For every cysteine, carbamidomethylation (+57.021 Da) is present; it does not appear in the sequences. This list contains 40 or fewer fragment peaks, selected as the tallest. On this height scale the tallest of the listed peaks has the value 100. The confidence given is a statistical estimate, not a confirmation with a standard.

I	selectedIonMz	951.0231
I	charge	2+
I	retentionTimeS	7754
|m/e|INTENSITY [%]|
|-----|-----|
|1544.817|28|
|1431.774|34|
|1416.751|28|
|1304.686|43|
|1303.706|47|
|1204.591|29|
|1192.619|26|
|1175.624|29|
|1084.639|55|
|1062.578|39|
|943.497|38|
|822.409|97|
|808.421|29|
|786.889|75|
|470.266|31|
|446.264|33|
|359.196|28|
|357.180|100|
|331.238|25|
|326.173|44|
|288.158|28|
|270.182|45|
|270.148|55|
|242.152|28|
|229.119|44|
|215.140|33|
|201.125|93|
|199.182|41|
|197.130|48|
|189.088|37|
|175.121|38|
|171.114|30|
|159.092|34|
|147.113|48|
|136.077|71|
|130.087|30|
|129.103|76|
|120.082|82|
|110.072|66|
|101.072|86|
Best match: DLQIQQLTDELSELKK
Certainty: 90%
Mods: none
Formula: C82H141N21O30
Monoisotopic mass: 1900.0153 Da
Mass error: +8.6 ppm
Fragment matches: 101.072: immonium Q; 129.103: y1-18; 130.087: y1-17; 147.113: y1; 201.125: a2; 229.119: b2; 357.180: b3; 470.266: b4; 943.497: y8-18; 1062.578: y9; 1303.706: y11; 1431.774: y12

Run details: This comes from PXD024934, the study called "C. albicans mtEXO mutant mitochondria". The sample analysed here came from Candida albicans. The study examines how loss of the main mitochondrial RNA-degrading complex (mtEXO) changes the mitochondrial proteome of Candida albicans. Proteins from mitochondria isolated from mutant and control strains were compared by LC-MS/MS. Sample details: material: isolated mitochondria; extract: FASP trypsin digest. Enzyme used for proteolysis: trypsin. Note that the data were acquired on LTQ Orbitrap Elite with HCD fragmentation.